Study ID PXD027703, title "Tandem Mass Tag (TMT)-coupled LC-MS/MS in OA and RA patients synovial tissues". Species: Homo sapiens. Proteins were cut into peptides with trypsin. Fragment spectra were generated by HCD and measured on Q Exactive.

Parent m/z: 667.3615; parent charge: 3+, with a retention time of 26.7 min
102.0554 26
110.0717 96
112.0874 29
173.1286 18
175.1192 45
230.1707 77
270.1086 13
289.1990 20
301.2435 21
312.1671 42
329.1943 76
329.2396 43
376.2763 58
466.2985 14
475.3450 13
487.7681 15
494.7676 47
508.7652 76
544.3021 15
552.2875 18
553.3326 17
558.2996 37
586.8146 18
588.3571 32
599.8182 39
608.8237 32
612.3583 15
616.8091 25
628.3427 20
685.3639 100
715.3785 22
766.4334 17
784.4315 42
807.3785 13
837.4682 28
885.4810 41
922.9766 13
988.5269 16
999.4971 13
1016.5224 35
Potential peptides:
1) (tmt)-VRGEESEVTVGGLEPGR (confident, 99%)
Mods: a TMT 6/10/11-plex tag on the N-terminus
Chemical formula: C81[13C]4H143N24[15N]O30
Calculated monoisotopic mass: 1999.0537 Da
Precursor mass error: +4.5 ppm
Intensity explained: 62%
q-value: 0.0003
Taxon: Homo sapiens
Peak labels: 685.3639 [y7]; 230.1707 [whole tag]; 508.7652 [b7^2]; 329.1943 [y3]; 175.1192 [y1]; 329.2396 [b1]; 312.1671 [y3-NH3]; 784.4315 [y8]; 885.4810 [y9]; 599.8182 [b9-H2O^2]; 558.2996 [b8^2]; 1016.5224 [b7]; 608.8237 [b9^2]; 112.0874 [immonium R-NH3]; 102.0554 [immonium E]; 715.3785 [b12^2]; 301.2435 [a1]; 628.3427 [y6]; 988.5269 [a7]; 999.4971 [b7-NH3]